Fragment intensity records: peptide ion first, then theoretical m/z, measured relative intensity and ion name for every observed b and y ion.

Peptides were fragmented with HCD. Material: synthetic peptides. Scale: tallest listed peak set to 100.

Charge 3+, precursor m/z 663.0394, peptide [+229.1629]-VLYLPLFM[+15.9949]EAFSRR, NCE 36
166.114,3 y2 2+
175.119,28 y1
209.630,1 y3 2+
283.164,2 y4 2+
318.682,19 y5 2+
329.239,21 b1
331.220,2 y2
383.204,6 y6 2+
418.252,3 y3
442.323,27 b2
456.721,1 y7 2+
530.256,1 y8 2+
565.320,4 y4
605.386,64 b3
635.324,2 y10 2+
636.358,11 y5
718.470,100 b4
765.400,5 y6
773.398,1 y12 2+
815.523,3 b5
829.940,2 y13 2+
907.000,3 b13 2+
912.436,1 y7
928.607,26 b6
1059.504,1 y8
1075.675,4 b7
1269.641,1 y10

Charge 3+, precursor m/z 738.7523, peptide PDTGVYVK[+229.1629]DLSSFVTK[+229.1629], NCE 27
213.087,22 b2
314.135,14 b3
371.156,17 b4
376.276,49 y1
470.225,36 b5
477.323,76 y2
545.311,18 b8 2+
576.392,48 y3
602.824,39 b9 2+
633.288,14 b6
659.366,31 b10 2+
702.882,19 b11 2+
723.460,35 y4
741.950,72 y9 2+
746.398,9 b12 2+
791.484,53 y10 2+
810.492,38 y5
819.932,9 b13 2+
869.467,15 b14 2+
873.016,100 y11 2+
897.524,52 y6
922.550,9 y12 2+
951.061,23 y13 2+
1001.585,27 y14 2+
1010.608,12 y7
1059.098,11 y15 2+

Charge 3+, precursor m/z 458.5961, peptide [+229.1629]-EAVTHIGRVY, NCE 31
182.081,3 y1
281.150,2 y2
359.213,9 b1
372.711,23 y6 2+
384.216,19 b5 2+
423.235,5 y7 2+
430.250,36 b2
437.251,1 y3
440.758,2 b6 2+
494.272,69 y4
508.288,1 y9 2+
529.318,51 b3
547.319,2 b8 2+
607.356,100 y5
630.366,73 b4
744.415,25 y6
767.425,6 b5
845.463,8 y7
1015.568,1 y9

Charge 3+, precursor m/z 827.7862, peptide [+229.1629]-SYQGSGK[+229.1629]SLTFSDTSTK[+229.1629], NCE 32
317.202,70 b1
376.276,100 y1
477.323,45 y2
480.266,48 b2
564.355,39 y3
583.832,24 b7 2+
608.324,45 b3
627.348,30 b8 2+
665.403,79 y4
683.890,21 b9 2+
734.414,27 b10 2+
752.378,18 b5
780.430,21 y5
807.948,9 b11 2+
809.399,21 b6
851.464,12 b12 2+
867.462,42 y6
908.978,52 b13 2+
937.517,21 y14 2+
1014.531,39 y7
1115.578,36 y8
1166.657,9 b7
1228.662,9 y9
1253.689,12 b8
1315.694,18 y10

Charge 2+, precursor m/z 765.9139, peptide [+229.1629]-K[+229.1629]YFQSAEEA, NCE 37
219.098,3 y2
513.313,86 b4 2+
556.829,100 b5 2+
587.428,21 b1
592.347,52 b6 2+
656.869,63 b7 2+
721.390,20 b8 2+
750.491,10 b2
897.560,10 b3
1025.618,11 b4
1112.651,7 b5
1183.688,3 b6
1312.730,2 b7

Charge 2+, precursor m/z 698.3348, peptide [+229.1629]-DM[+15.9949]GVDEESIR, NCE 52
175.119,100 y1
288.203,18 y2
345.197,53 b1
375.235,31 y3
492.233,2 b2
504.278,16 y4
549.254,5 b3
633.320,24 y5
648.322,1 b4
748.347,3 y6
763.349,2 b5
847.416,1 y7
904.437,6 y8

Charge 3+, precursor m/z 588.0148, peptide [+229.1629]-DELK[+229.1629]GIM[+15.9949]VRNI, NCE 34
345.197,2 b1
472.794,2 b4 2+
474.240,2 b2
501.314,2 y4
557.847,6 b6 2+
587.324,1 b3
588.360,100 y8 2+
631.365,3 b7 2+

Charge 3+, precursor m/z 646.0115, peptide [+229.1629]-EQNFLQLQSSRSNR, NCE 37
175.119,50 y1
266.651,4 y4 2+
289.162,4 y2
310.167,2 y5 2+
353.683,6 y6 2+
359.213,25 b1
376.194,15 y3
417.712,3 y7 2+
474.254,8 y8 2+
487.271,21 b2
538.284,9 y9 2+
594.826,9 y10 2+
601.314,100 b3
619.327,2 y5
668.360,9 y11 2+
706.359,7 y6
725.381,12 y12 2+
748.383,86 b4
789.411,30 y13 2+
834.418,6 y7
861.467,39 b5
881.458,30 b13 2+
947.502,4 y8
989.525,24 b6
1075.560,4 y9
1102.609,5 b7

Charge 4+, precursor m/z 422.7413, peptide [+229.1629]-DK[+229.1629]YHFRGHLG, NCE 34
189.123,13 y2
334.864,1 b4 3+
345.197,6 b1
351.731,6 b2 2+
433.263,14 b3 2+
435.920,8 b6 3+
454.928,15 b7 3+
500.614,100 b8 3+
501.792,11 b4 2+
539.305,2 y5
575.326,4 b5 2+
681.888,9 b7 2+
686.373,3 y6

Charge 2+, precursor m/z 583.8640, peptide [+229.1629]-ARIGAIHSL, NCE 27
110.071,6 Imm-H
219.134,5 y2
356.193,16 y3
406.271,4 b6 2+
474.801,100 b7 2+
518.317,64 b8 2+
570.393,2 b3
627.414,1 b4
698.451,2 b5
710.420,2 y7
811.535,14 b6
948.594,4 b7

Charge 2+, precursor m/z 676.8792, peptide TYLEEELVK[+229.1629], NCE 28
265.118,48 b2
376.276,100 y1
378.202,19 b3
475.344,91 y2
507.245,12 b4
544.824,11 y7 2+
588.428,51 y3
636.288,9 b5
717.471,43 y4
765.330,13 b6
846.513,42 y5
878.414,11 b7
975.556,40 y6
1088.640,13 y7

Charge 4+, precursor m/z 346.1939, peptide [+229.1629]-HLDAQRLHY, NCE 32
182.081,25 y1
184.118,28 b1 2+
240.660,3 b2 2+
298.174,34 b3 2+
317.517,20 b6 3+
319.140,9 y2
333.692,4 b4 2+
367.229,100 b1
394.214,7 y6 2+
397.722,2 b5 2+
432.224,2 y3
451.728,13 y7 2+
475.772,55 b6 2+
480.313,5 b2
532.314,5 b7 2+
588.325,6 y4
595.340,25 b3
666.377,5 b4
716.384,6 y5
787.421,8 y6
794.436,6 b5
902.448,9 y7

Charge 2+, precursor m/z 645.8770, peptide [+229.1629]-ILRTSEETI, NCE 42
132.102,48 y1
233.150,56 y2
343.254,100 b1
357.247,7 b4 2+
400.763,8 b5 2+
456.338,49 b2
465.285,57 b6 2+
529.806,69 b7 2+
580.330,31 b8 2+
612.439,4 b3
800.519,3 b5
835.416,14 y7
929.562,11 b6
948.500,26 y8
1058.604,9 b7